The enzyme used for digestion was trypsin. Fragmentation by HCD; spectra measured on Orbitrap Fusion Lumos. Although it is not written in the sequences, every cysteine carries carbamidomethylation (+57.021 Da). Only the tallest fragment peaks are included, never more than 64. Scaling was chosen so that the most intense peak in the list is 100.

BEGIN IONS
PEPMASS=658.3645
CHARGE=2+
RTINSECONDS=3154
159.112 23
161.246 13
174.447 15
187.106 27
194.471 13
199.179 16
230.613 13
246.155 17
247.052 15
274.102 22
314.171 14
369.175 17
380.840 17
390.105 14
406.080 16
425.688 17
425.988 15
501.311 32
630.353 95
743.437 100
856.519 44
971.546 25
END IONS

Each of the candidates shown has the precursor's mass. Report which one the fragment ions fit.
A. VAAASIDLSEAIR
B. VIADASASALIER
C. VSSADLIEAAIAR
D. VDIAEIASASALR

Answer: C

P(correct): 99%
Ions assigned: y7+ at 743.437 | y6+ at 630.353 | y8+ at 856.519 | y5+ at 501.311 | b2+ at 187.106 | y9+ at 971.546 | a2+ at 159.112 | int(SAD) at 274.102 | y2+ at 246.155 | int(IEA) at 314.171